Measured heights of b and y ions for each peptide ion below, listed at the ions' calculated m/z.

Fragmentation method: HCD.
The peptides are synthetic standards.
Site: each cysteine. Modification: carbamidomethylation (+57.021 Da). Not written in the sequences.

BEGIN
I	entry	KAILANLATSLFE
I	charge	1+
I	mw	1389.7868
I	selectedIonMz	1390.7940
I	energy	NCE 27
200.139   2 b2 | 295.129   3 y2 | 313.223   6 b3 | 426.307   12 b4 | 497.345   28 b5 | 596.293   3 y5
611.388   25 b6 | 724.472   69 b7 | 795.509   86 b8 | 894.457   3 y8 | 896.556   64 b9 | 983.588   60 b10
1096.672   100 b11 | 1243.741   73 b12
END

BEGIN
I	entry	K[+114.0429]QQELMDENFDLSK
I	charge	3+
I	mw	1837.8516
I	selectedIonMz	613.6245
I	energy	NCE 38
147.113   43 y1 | 234.145   60 y2 | 347.229   62 y3 | 371.204   52 b2 | 462.256   63 y4 | 499.262   44 b3
609.324   42 y5 | 628.305   100 b4 | 723.367   56 y6 | 741.389   75 b5 | 852.410   32 y7 | 967.437   66 y8
1098.477   16 y9
END

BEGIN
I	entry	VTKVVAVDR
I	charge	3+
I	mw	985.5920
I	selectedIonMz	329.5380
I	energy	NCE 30
175.119   79 y1 | 195.111   5 y3^2+ | 201.123   5 b2 | 290.146   43 y2 | 329.218   33 b3 | 389.214   55 y3
393.745   7 y7^2+ | 428.287   19 b4 | 444.269   2 y8^2+ | 460.251   84 y4 | 527.355   3 b5 | 559.320   81 y5
598.392   3 b6 | 658.388   100 y6 | 786.483   1 y7
END

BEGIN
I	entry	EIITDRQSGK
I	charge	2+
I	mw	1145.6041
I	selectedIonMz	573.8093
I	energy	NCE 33
147.113   10 y1 | 204.134   9 y2 | 243.134   40 b2 | 288.167   2 y5^2+ | 291.166   8 y3 | 356.218   3 b3
396.204   13 y7^2+ | 419.225   3 y4 | 452.746   48 y8^2+ | 509.288   14 y9^2+ | 575.326   19 y5 | 690.353   22 y6
728.394   3 b6 | 791.401   100 y7 | 856.452   3 b7 | 904.485   96 y8 | 943.484   3 b8 | 1000.506   9 b9
1017.569   2 y9
END

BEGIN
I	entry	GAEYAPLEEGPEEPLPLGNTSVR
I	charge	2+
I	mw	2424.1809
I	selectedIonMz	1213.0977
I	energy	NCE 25
129.066   2 b2 | 175.119   7 y1 | 258.108   5 b3 | 274.187   1 y2 | 361.219   4 y3 | 421.172   6 b4
462.267   4 y4 | 492.209   25 b5 | 576.310   3 y5 | 589.262   2 b6 | 633.331   10 y6 | 702.346   7 b7
746.416   1 y7 | 831.388   12 b8 | 843.468   46 y8 | 862.429   1 y16^2+ | 956.552   2 y9 | 960.431   16 b9
967.497   100 y18^2+ | 1003.015   21 y19^2+ | 1017.452   10 b10 | 1053.605   36 y10 | 1084.547   5 y20^2+ | 1149.068   1 y21^2+
1182.648   8 y11 | 1243.548   3 b12 | 1372.590   11 b13 | 1408.743   21 y13 | 1465.765   34 y14 | 1582.727   9 b15
1594.807   14 y15 | 1723.850   6 y16 | 1792.864   1 b17 | 1836.934   1 y17 | 1933.987   23 y18
END

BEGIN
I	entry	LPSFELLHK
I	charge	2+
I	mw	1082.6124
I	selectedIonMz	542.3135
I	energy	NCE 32
147.113   7 y1 | 211.144   9 b2 | 284.172   13 y2 | 298.176   2 b3 | 393.729   1 y6^2+ | 397.256   4 y3
437.245   4 y7^2+ | 485.771   100 y8^2+ | 510.340   5 y4 | 574.287   4 b5 | 639.382   7 y5 | 687.371   6 b6
786.451   13 y6 | 800.455   1 b7 | 873.483   36 y7 | 937.514   1 b8 | 970.536   14 y8
END

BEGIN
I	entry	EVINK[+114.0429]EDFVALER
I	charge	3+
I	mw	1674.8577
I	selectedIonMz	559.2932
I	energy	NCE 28
175.119   7 y1 | 229.118   11 b2 | 244.645   3 y4^2+ | 294.179   4 y5^2+ | 304.162   23 y2 | 342.202   1 b3
367.713   1 y6^2+ | 417.246   26 y3 | 488.283   100 y4 | 587.351   33 y5 | 610.817   8 y9^2+ | 667.839   15 y10^2+
724.381   16 y11^2+ | 734.420   11 y6 | 827.426   1 b6 | 849.446   11 y7 | 942.453   3 b7 | 978.489   6 y8
1089.521   3 b8
END

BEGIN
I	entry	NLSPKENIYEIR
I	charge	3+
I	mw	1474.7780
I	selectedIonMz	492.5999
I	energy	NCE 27
175.119   4 y1 | 228.134   20 b2 | 288.203   16 y2 | 290.658   4 y4^2+ | 315.166   3 b3 | 417.246   15 y3
532.790   23 y8^2+ | 580.309   39 y4 | 581.317   61 y9^2+ | 624.833   100 y10^2+ | 669.357   4 b6 | 681.375   5 y11^2+
693.393   4 y5 | 783.400   7 b7 | 807.436   8 y6 | 896.484   2 b8 | 936.479   13 y7 | 1064.573   4 y8
END

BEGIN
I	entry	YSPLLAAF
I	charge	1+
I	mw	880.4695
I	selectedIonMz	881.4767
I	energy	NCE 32
166.086   9 y1 | 237.123   25 y2 | 251.103   27 b2 | 308.160   10 y3 | 348.155   31 b3 | 421.245   13 y4
461.239   100 b4 | 574.324   54 b5 | 631.381   54 y6 | 645.361   46 b6 | 716.398   24 b7
END

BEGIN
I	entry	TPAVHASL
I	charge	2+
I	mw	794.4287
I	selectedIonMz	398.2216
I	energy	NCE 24
132.102   6 y1 | 199.108   9 b2 | 219.134   11 y2 | 253.640   3 b5^2+ | 270.145   2 b3 | 289.158   5 b6^2+
290.171   2 y3 | 332.674   17 b7^2+ | 347.698   100 y7^2+ | 427.230   5 y4 | 506.272   4 b5 | 526.298   4 y5
577.309   5 b6 | 597.336   23 y6 | 664.341   4 b7 | 694.388   15 y7
END

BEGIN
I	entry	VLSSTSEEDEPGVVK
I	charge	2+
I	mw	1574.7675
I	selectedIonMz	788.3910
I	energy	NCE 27
147.113   10 y1 | 213.160   68 b2 | 246.181   26 y2 | 300.192   23 b3 | 345.250   1 y3 | 387.224   3 b4
402.271   3 y4 | 488.271   3 b5 | 499.324   65 y5 | 544.759   2 y10^2+ | 595.283   6 y11^2+ | 628.366   19 y6
638.799   4 y12^2+ | 682.315   11 y13^2+ | 704.346   2 b7 | 738.857   9 y14^2+ | 743.393   25 y7 | 833.389   2 b8
872.436   36 y8 | 948.416   3 b9 | 1001.479   33 y9 | 1077.458   5 b10 | 1088.511   75 y10 | 1189.558   35 y11
1231.532   2 b12 | 1276.590   33 y12 | 1330.601   4 b13 | 1363.622   100 y13 | 1429.669   2 b14 | 1476.706   3 y14
END

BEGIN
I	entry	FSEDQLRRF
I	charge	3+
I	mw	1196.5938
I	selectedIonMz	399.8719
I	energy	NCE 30
235.108   2 b2 | 322.187   2 y2 | 360.219   19 y5^2+ | 417.733   9 y6^2+ | 482.254   20 y7^2+ | 516.765   3 b8^2+
525.770   100 y8^2+
END